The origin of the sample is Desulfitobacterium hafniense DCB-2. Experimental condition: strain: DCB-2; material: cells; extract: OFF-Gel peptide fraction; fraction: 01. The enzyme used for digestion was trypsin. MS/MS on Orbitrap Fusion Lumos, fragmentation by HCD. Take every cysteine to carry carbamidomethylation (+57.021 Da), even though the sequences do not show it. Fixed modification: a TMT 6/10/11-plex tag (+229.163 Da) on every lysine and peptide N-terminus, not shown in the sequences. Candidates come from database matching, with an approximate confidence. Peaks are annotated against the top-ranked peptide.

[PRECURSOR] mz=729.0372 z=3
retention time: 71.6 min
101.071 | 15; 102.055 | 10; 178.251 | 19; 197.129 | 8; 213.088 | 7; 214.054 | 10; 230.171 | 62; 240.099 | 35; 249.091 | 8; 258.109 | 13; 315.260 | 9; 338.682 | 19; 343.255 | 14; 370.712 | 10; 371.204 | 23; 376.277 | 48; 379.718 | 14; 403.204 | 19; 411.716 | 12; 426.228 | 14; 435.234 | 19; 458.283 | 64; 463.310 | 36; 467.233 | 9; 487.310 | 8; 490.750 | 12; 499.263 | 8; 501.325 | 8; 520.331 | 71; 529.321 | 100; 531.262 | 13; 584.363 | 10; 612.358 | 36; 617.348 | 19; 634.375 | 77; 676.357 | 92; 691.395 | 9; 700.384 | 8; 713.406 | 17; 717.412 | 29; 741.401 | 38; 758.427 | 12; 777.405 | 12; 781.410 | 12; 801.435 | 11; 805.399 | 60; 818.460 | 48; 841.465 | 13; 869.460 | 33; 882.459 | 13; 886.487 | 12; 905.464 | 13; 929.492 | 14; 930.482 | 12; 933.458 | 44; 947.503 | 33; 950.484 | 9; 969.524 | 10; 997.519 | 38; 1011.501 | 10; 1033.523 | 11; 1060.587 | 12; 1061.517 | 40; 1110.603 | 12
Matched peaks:
529.321 b3
676.357 b4
634.375 y4
520.331 y3
458.283 b2
230.171 whole tag
805.399 b5
376.277 y1
818.460 y6-CH4SO
933.458 b6
1061.517 b7
997.519 b7-CH4SO
741.401 b5-CH4SO
463.310 y2
612.358 b4-CH4SO
240.099 int(EQ-H2O)
869.460 b6-CH4SO
947.503 y7-CH4SO
717.412 y5-CH4SO
617.348 y4-NH3
101.071 imm. Q
343.255 b1
882.459 y6
258.109 int(EQ)
905.464 a6
1110.603 b8-CH4SO
781.410 y5
1060.587 y8-CH4SO
777.405 a5
1033.523 a7
1011.501 y7
102.055 imm. E
315.260 a1
501.325 a3
249.091 int(TM(+15.99))
Leading candidate: LDAM(+15.99)EQQLETM(+15.99)NGSK
Certainty: 99%
Next best: none
Mods: oxidation on M4 and oxidation on M11
Elemental formula: C84[13C]8H155N21[15N]2O33S2
Monoisotopic mass: 2184.0808 Da
Mass error: +4.1 ppm
Bond coverage: 14 of 14
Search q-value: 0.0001
Source protein: Methyltransferase type 12 (Dhaf_4464, B8FVR5)